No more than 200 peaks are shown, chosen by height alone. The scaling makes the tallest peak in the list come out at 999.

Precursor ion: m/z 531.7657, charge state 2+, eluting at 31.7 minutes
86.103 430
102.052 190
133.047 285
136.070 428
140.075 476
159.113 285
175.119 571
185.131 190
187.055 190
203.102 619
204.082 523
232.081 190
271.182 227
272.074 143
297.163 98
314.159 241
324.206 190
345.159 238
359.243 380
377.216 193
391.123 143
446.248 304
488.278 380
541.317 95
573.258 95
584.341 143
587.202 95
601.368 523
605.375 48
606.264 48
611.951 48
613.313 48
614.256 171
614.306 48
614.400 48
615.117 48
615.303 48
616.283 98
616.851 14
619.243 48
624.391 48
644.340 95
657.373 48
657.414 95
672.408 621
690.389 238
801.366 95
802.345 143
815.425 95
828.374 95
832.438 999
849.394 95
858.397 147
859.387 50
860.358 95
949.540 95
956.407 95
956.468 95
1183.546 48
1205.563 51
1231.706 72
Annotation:
- y1, 175.119
- y3, 359.243
- y4, 488.278
- y5, 601.368
- y6, 672.408
- y7, 832.438
- b3, 391.123
- y2-NH3, 271.182
- y5-NH3, 584.341
- y7-NH3, 815.425
- a2, 203.102
- internal C[Carbamidomethyl]AL, 345.159
- E immonium, 102.052
Rank 1: TEC[Carbamidomethyl]ALEAIR
How sure: 0.99
PTMs: carbamidomethylation on C3
Theoretical neutral mass: 1061.5175 Da
Intensity explained: 43%
Cleavages seen: 6 of 8

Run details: Enzymatic digestion was performed using trypsin.